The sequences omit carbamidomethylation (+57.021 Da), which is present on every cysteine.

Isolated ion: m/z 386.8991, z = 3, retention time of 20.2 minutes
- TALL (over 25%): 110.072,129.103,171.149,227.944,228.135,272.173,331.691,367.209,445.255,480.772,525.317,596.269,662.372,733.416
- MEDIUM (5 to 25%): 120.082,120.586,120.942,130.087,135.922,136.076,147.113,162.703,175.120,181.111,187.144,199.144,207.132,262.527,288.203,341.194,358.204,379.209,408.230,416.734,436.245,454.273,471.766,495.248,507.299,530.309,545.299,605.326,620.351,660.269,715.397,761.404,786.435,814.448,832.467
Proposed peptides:
1) VVAGVAHALGHK [90%]
Mods: none
Elemental formula: C52H87N17O13
Precursor mass error: +7.4 ppm
Explained intensity: 59%
Bonds covered: 10 of 11
Fragment assignments:
| m/z | ion |
|---|---|
| 110.072 | H immonium |
| 129.103 | y1-H2O |
| 130.087 | y1-NH3 |
| 147.113 | y1 |
| 171.149 | a2 |
| 199.144 | b2 |
| 228.135 | int(VAG) |
| 331.691 | y6²⁺ |
| 341.194 | y3 |
| 367.209 | y7²⁺ |
| 379.209 | int(VAHA) |
| 408.230 | y8-NH3²⁺ |
| 445.255 | y9²⁺ |
| 454.273 | y4 |
| 480.772 | y10²⁺ |
| 525.317 | y5 |
| 530.309 | y11²⁺ |
| 662.372 | y6 |
| 733.416 | y7 |
| 832.467 | y8 |

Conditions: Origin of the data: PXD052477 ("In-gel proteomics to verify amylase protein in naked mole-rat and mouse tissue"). Organisms in this study: Mus musculus and Heterocephalus glaber. Recorded for this sample: extract: in-gel tryptic digest. The sample was digested using trypsin. Instrument = Orbitrap Exploris 480; fragmentation = HCD.